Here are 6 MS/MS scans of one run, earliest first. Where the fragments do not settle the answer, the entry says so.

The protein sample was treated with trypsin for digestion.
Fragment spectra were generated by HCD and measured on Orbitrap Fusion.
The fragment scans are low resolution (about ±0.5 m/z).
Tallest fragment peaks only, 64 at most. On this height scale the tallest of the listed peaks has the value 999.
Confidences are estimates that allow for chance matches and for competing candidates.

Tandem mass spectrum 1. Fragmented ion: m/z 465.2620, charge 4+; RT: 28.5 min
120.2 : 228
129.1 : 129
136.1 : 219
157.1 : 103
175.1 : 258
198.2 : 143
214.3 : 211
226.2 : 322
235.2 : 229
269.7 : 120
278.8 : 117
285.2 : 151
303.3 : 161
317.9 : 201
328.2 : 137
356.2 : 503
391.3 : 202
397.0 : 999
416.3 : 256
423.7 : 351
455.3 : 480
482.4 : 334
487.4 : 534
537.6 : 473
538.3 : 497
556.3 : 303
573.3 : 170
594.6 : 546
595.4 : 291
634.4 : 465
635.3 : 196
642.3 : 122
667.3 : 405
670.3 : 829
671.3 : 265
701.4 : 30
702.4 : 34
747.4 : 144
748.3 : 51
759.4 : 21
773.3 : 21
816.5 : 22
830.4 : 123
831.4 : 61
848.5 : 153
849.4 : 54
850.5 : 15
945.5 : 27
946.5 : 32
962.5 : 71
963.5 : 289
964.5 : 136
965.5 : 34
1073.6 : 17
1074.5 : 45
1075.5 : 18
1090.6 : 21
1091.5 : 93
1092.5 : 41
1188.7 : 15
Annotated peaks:
y(1) +R: 175.1
y(2) +K: 303.3
y(3) +I: 416.3
y(4) +A: 487.4
y(5) +F: 634.4
y(5)²⁺: 317.9
y(6) +L: 747.4
y(7) +T: 848.5
y(8) +N[+0.9840]: 963.5
y(8)²⁺: 482.4
y(9) +Q: 1091.5
y(10) +P: 1188.7
y(10)²⁺: 594.6
y(10)³⁺: 397.0
y(12)²⁺ +TN: 702.4
b(2) +RQ: 285.2
b(3) +A: 356.2
b(4) +V: 455.3
b(5)²⁺ +T: 278.8
b(6) +N: 670.3
y(1)-H2O: 157.1
y(8)-H2O: 945.5
y(8)-NH3: 946.5
y(9)-H2O: 1073.6
b(5)-H2O: 538.3
a(1): 129.1
a(3): 328.2
a(6): 642.3
b(5) or b(10)²⁺: 556.3
imm. F: 120.2
y(5) M+1: 635.3
b(6) M+1: 671.3
y(6) M+1: 748.3
y(7) M+1: 849.4
y(8) M+1: 964.5
y(9) M+1: 1092.5
Leading candidate: RQAVTNPQN[+0.9840]TLFAIKR, high
Mods: deamidation on N9; Calculated mass: 1857.0221 Da

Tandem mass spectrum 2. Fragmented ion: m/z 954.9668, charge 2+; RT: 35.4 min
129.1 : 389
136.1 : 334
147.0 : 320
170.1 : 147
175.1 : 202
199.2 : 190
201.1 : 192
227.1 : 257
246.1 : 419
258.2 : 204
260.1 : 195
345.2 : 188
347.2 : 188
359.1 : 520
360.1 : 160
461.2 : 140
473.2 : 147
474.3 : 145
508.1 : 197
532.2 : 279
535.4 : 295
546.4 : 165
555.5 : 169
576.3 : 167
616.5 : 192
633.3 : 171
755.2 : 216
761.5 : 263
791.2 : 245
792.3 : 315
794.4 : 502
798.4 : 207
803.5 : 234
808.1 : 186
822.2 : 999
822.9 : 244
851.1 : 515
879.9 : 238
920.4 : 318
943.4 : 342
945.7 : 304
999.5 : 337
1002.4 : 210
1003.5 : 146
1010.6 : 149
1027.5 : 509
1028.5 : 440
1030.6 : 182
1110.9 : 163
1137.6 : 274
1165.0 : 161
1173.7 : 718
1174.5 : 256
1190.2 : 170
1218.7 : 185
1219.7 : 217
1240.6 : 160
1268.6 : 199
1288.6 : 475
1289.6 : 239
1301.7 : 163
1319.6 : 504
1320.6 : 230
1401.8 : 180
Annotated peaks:
y(1) +K: 147.0
y(2) +L: 260.1
y(3) +S: 347.2
y(9): 1002.4
y(11) +GN: 1173.7
y(12) +N[+0.9840]: 1288.6
y(13) +I: 1401.8
y(15)²⁺ +GE: 794.4
b(5): 508.1
y(1)-H2O: 129.1
precursor-H2O²⁺: 945.7
imm. Y: 136.1
y(9) M+1: 1003.5
y(11) M+1: 1174.5
y(12) M+1: 1289.6
Leading candidate: TGYGEIN[+0.9840]GNAGEREISLK, high; alternatively TGYGEINGN[+0.9840]AGEREISLK, very low
Too few site-determining ions to place the modification firmly.
Mods: deamidation on N7; Calculated mass: 1907.9225 Da; Protein's organism: Mus musculus

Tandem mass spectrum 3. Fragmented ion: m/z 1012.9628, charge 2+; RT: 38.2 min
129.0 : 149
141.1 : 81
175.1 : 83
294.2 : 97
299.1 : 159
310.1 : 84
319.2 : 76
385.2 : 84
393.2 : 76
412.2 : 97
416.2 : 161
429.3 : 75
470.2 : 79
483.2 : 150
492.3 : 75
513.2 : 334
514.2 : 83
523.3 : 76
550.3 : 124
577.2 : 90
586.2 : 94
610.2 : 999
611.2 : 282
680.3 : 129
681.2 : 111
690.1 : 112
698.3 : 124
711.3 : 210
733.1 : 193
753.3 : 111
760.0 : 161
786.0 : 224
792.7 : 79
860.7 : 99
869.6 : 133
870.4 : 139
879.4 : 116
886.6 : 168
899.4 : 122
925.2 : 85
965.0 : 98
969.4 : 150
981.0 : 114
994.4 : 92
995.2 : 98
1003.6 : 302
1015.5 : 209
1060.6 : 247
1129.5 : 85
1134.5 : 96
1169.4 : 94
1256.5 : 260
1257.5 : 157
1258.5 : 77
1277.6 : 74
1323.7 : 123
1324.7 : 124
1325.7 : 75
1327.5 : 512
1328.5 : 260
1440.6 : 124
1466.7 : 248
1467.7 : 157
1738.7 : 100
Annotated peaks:
y(2) +HY: 319.2
y(3) +P: 416.2
y(4) +P: 513.2
y(5) +P: 610.2
y(6) +T: 711.3
y(8) +EE: 969.4
y(10) +Q[+0.9840]A: 1169.4
y(11) +S: 1256.5
y(12) +A: 1327.5
y(13) +I: 1440.6
y(16) +PSN: 1738.7
b(7): 698.3
b(2)-H2O: 141.1
b(7)-H2O: 680.3
precursor-H2O²⁺: 1003.6
y(4) M+1: 514.2
y(5) M+1: 611.2
y(11) M+1: 1257.5
y(12) M+1: 1328.5
Leading candidate: ASQPSNIASQ[+0.9840]AEETPPPHY, high
Mods: deamidation on Q10; Calculated mass: 2023.9123 Da; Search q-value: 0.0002

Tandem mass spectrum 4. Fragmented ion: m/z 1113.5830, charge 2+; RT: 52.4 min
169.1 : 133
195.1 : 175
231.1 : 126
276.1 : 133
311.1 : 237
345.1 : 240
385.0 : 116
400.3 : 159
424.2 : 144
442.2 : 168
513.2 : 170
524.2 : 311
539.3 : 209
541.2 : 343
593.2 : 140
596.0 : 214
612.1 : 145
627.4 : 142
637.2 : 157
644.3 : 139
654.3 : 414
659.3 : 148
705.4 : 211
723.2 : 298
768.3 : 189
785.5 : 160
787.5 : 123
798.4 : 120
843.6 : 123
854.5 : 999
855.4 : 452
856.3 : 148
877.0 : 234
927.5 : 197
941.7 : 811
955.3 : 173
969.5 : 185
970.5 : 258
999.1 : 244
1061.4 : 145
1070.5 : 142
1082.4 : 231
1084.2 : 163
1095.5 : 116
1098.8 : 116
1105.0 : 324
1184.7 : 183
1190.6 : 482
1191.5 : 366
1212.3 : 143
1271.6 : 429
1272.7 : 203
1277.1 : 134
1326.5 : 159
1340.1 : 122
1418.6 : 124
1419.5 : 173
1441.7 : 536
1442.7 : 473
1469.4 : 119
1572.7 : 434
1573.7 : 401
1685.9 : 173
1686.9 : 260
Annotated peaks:
y(4): 400.3
y(8): 854.5
y(9) +N[+0.9840]: 969.5
y(11) +SQ: 1184.7
y(11)²⁺: 593.2
y(12) +S: 1271.6
y(14) +GL: 1441.7
y(15) +M: 1572.7
y(16) +I: 1685.9
y(16)²⁺: 843.6
y(18)²⁺ +PV: 941.7
b(2) +TE: 231.1
b(3) +N: 345.1
b(4) +P: 442.2
b(5) +V: 541.2
b(6) +I: 654.3
b(9) +MGL: 955.3
y(5)-NH3: 539.3
b(4)-H2O: 424.2
b(5)-NH3: 524.2
b(6)-NH3: 637.2
b(7)-NH3: 768.3
a(5): 513.2
a(9): 927.5
y(8) M+1: 855.4
y(12) M+1: 1272.7
y(14) M+1: 1442.7
y(15) M+1: 1573.7
Leading candidate: TENPVIMGLSSQN[+0.9840]GQLRGPVK, high; alternatively TENPVIMGLSSQNGQ[+0.9840]LRGPVK, very low
Too few site-determining ions to place the modification firmly.
Mods: deamidation on N13; Calculated mass: 2225.1474 Da; Protein's organism: Mus musculus

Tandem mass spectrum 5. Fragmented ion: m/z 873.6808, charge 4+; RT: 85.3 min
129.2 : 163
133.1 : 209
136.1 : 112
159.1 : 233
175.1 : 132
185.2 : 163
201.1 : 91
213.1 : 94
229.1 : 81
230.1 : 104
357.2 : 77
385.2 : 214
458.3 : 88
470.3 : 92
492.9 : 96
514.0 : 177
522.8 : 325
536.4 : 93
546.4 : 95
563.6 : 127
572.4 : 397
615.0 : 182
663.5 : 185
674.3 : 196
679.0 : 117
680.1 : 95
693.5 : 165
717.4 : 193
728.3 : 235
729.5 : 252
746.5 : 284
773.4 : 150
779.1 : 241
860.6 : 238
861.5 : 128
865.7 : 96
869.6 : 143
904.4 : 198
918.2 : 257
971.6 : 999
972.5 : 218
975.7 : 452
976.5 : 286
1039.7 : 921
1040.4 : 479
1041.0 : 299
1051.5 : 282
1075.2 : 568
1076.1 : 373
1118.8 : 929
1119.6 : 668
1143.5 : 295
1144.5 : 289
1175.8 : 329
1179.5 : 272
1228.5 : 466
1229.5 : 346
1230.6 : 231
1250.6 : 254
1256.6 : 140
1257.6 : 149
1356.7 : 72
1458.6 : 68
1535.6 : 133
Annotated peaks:
y(1) +R: 175.1
y(8)²⁺: 492.9
y(10) +PF: 1228.5
y(10)²⁺: 615.0
y(11) +K: 1356.7
y(11)²⁺: 679.0
y(12)²⁺ +T: 729.5
y(13)²⁺ +V: 779.1
y(14)²⁺ +Y: 860.6
y(15)²⁺ +D: 918.2
y(16)²⁺ +D: 975.7
y(17)³⁺ +A: 674.3
y(18)²⁺ +G: 1039.7
y(18)³⁺: 693.5
y(19)²⁺ +A: 1075.2
y(20)²⁺ +S: 1118.8
b(8)²⁺: 522.8
b(9) +V: 1143.5
b(9)²⁺: 572.4
b(10) +L: 1256.6
y(2)-NH3: 229.1
b(3)-H2O: 385.2
b(7)²⁺ or y(4)-H2O: 458.3
y(6)-NH3 or y(19)³⁺: 717.4
imm. Y: 136.1
imm. W: 159.1
y(10) M+1: 1229.5
Leading candidate: ESWQDK[+42.0470]VEVLSAGADDYVTKPFHIEEVMAR, moderate

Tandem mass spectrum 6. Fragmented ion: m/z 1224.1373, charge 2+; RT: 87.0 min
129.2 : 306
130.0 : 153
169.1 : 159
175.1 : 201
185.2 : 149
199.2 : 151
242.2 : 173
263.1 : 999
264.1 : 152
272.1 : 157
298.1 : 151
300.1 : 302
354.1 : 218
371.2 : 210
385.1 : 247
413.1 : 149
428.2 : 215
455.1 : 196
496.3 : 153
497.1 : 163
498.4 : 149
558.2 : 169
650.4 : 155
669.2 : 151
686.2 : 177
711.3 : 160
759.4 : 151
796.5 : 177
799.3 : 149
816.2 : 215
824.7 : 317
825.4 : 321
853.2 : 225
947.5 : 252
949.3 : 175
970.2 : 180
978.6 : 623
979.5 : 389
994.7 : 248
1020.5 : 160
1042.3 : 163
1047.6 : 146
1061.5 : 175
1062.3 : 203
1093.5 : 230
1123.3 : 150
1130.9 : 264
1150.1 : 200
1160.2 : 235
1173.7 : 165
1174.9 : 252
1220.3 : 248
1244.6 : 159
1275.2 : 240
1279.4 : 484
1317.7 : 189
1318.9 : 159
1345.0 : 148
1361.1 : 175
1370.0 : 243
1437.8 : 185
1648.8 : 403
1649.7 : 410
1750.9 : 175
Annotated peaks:
y(1) +R: 175.1
y(3) +VP: 371.2
y(9): 1093.5
y(14): 1648.8
y(14)²⁺: 824.7
b(2) +AL: 185.2
b(3) +D: 300.1
b(4) +I: 413.1
b(8): 799.3
y(3)-NH3: 354.1
y(6)-NH3: 711.3
a(4): 385.1
y(2) or a(3): 272.1
y(14) M+1: 1649.7
Leading candidate: ALDILTATPPDVFNHNLEN[+0.9840]VPR, low; alternatively ALDILTATPPDVFN[+0.9840]HNLENVPR, very low; alternatively ALDILTATPPDVFNHN[+0.9840]LENVPR, very low
Too few site-determining ions to place the modification firmly.